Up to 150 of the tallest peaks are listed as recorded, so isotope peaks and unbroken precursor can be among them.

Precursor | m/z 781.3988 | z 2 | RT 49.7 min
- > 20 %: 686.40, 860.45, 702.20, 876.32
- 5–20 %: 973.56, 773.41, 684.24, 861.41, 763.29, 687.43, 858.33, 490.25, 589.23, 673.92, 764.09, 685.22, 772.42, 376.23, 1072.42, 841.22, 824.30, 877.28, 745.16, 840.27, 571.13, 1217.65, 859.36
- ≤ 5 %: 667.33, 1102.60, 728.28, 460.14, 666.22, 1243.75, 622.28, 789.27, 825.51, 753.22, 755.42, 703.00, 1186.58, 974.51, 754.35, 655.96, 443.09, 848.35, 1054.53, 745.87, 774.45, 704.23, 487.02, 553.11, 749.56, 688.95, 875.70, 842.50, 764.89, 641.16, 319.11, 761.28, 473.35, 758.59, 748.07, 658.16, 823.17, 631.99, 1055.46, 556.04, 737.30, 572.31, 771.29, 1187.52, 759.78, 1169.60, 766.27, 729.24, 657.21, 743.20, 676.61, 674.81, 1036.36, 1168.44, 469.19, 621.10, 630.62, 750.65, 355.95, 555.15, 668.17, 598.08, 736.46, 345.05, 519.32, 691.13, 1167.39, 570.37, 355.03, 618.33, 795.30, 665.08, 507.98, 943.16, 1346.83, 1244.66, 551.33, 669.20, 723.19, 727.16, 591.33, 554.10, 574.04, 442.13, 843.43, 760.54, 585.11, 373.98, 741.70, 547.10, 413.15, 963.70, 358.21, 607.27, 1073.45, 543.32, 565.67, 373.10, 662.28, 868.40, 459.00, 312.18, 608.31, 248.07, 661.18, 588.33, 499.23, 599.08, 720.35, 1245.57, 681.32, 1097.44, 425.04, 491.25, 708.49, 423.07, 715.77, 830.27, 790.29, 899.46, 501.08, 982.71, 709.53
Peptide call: SQEDEISSPVNK[+229.1629]
Reliability: 99%
PTMs: a TMT 6/10/11-plex tag on K12
Calculated mass: 1560.7834 Da
Error: -0.2 ppm
Protein's organism: Homo sapiens
Observed mass: 1560.783 Da
Labelled peaks: 686.40 -> y4 | 860.45 -> y6 | 702.20 -> b6 | 876.32 -> b8 | 973.56 -> y7 | 773.41 -> y5 | 684.24 -> b6-18 | 861.41 -> y6 M+1 | 687.43 -> y4 M+1 | 858.33 -> b8-18 | 490.25 -> y2 | 589.23 -> b5 or y3 | 673.92 -> y10^2 | 772.42 -> precursor-18^2 | 376.23 -> y1 | 1072.42 -> b10 | 877.28 -> b8 M+1 | 571.13 -> b5-18 | 1217.65 -> y9 | 1102.60 -> y8 | 460.14 -> b4 | 789.27 -> b7 | 755.42 -> y5-18 | 1186.58 -> b11 | 974.51 -> y7 M+1 | 443.09 -> b4-17 | 848.35 -> a8 | 1054.53 -> b10-18 | 774.45 -> y5 M+1 | 842.50 -> y6-18 | 761.28 -> a7 | 473.35 -> y2-17 | 1055.46 -> b10-18 M+1 | 1187.52 -> b11 M+1 | 1073.45 -> b10 M+1 | 491.25 -> y2 M+1 | 790.29 -> b7 M+1

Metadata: The biological source of the sample is Homo sapiens. The sample: strain: SH-SY5Y; material: cell lysate; extract: streptavidin enrichment of probe-labelled proteins. Proteolysis: trypsin. Instrument = Orbitrap Fusion Lumos; fragmentation = CID. The fragment scans are low resolution (about ±0.5 m/z).